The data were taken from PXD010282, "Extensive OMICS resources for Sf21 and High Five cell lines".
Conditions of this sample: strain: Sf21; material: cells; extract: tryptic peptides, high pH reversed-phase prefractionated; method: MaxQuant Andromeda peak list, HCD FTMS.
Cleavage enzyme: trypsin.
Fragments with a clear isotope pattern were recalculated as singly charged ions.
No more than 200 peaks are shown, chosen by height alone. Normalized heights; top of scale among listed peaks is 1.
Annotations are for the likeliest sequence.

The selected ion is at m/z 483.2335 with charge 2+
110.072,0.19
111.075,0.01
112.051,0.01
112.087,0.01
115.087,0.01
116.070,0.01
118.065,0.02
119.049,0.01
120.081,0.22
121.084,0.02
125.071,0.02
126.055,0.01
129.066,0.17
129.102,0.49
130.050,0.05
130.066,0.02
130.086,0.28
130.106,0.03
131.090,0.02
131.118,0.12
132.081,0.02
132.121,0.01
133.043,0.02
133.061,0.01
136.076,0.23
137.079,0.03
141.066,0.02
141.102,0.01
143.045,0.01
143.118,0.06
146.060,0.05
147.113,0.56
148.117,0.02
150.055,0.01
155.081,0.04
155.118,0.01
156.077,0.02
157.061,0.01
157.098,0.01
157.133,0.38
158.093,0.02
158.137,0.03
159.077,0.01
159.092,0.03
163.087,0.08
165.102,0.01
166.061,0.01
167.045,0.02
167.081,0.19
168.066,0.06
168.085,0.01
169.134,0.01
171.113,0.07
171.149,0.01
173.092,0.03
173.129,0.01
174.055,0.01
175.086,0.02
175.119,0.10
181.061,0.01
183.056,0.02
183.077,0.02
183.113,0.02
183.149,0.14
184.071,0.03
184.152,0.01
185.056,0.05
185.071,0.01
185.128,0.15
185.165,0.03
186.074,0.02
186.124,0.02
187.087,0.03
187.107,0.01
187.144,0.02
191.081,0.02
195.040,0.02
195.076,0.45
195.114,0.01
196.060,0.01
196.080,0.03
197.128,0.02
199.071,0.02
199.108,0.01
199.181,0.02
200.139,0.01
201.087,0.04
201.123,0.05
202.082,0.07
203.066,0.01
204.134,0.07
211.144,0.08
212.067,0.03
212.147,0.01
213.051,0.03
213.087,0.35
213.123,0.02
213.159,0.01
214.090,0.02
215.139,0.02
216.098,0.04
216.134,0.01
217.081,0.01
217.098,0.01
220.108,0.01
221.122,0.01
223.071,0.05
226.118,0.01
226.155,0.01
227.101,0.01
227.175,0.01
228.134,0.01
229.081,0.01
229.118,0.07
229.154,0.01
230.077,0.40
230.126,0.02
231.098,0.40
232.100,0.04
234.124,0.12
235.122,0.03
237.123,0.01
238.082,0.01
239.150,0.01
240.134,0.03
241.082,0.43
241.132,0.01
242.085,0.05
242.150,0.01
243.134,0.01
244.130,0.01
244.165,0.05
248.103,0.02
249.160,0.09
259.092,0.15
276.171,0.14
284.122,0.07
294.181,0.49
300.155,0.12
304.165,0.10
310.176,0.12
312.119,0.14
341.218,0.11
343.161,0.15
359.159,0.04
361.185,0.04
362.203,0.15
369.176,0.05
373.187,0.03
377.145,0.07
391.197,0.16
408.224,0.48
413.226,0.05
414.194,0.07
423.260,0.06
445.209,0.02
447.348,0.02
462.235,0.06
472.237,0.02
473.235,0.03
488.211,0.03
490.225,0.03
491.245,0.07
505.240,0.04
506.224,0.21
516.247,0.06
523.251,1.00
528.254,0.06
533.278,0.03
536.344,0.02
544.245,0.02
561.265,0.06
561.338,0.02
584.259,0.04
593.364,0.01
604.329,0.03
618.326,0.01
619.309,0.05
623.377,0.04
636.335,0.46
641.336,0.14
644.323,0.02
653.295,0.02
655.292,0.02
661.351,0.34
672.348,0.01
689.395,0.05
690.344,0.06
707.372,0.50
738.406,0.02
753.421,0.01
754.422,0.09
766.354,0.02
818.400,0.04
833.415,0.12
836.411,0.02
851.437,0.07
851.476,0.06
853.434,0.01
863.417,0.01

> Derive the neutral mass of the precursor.
The neutral mass is 964.452 Da, from (m/z − 1.00728) × 2.

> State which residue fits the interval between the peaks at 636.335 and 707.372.
Taking the difference yields 71.037, in agreement with alanine (A), residue mass 71.037.

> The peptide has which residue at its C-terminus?
Lysine, i.e. K.

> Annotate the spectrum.
y1 = 147.11 | y2 = 294.18 | y3 = 408.22 | y4 = 523.25 | y5 = 636.34 | y6 = 707.37 | y7 = 836.41 | b2 = 259.09 | y1-H2O = 129.10 | y1-NH3 = 130.09 | y2-H2O = 276.17 | y3-NH3 = 391.20 | y4-H2O = 505.24 | y4-NH3 = 506.22 | y5-H2O = 618.33 | y5-NH3 = 619.31 | y6-NH3 = 690.34 | y7-H2O = 818.40 | b2-H2O = 241.08 | b3-H2O = 312.12 | a2 = 231.10 | internal AL-CO = 157.13 | internal EA-CO = 173.09 | internal EA-H2O = 183.08 | internal AL = 185.13 | internal EA = 201.09 | internal LD-CO = 201.12 | internal DN-CO = 202.08 | internal LD = 229.12 | internal DN = 230.08 | internal ALD = 300.16 | internal LDN = 343.16 | internal DNF = 377.15 | Imm-F = 120.08 | Imm-F 13C = 121.08 | y1-NH3 13C = 131.09 | y1 13C = 148.12 | internal AL-CO 13C = 158.14 | a2 13C = 232.10 | b2-H2O 13C = 242.09

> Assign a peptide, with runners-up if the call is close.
{"EEALDNFK": "secure"}